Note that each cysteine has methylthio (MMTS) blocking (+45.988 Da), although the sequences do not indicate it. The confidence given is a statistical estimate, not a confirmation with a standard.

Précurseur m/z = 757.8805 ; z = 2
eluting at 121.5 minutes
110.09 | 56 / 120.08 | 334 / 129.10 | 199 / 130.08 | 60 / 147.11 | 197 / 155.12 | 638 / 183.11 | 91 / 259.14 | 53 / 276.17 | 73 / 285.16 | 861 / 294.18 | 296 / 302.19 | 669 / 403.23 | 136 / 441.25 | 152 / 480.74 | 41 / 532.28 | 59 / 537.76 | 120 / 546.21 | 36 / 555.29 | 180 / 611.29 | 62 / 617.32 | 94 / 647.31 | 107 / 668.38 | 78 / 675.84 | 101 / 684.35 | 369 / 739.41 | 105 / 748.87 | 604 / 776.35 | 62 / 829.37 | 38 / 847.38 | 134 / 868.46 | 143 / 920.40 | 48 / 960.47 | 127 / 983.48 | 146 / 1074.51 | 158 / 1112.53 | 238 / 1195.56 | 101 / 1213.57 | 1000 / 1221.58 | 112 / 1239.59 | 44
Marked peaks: 147.11 = y1; 294.18 = y2; 441.25 = y3; 555.29 = y4; 668.38 = y5; 739.41 = y6; 868.46 = y7; 983.48 = y8; 1112.53 = y9; 1213.57 = y10; 302.19 = b2; 403.23 = b3; 532.28 = b4; 647.31 = b5; 776.35 = b6; 847.38 = b7; 960.47 = b8; 480.74 = b8++; 1074.51 = b9; 537.76 = b9++; 1221.58 = b10; 611.29 = b10++; 129.10 = y1-H2O; 130.08 = y1-NH3; 276.17 = y2-H2O; 1195.56 = y10-H2O; 285.16 = b2-NH3; 829.37 = b7-H2O; 748.87 = prec-H2O++; 120.08 = imm(F)
Candidate sequences:
  [Delta:H(2)C(2)]-FKTEDEALNFFK (more likely than not)

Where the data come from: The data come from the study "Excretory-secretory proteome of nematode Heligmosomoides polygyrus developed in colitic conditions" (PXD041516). The biological material was derived from Heligmosomoides polygyrus bakeri. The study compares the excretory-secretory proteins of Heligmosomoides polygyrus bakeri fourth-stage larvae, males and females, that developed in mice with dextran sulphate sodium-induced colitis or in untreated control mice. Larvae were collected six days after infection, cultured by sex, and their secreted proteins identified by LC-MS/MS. Conditions of this sample: material: excretory-secretory products; time: L4 stage (6 days post infection). Cleaved with trypsin. MS instrument: LTQ Orbitrap Elite.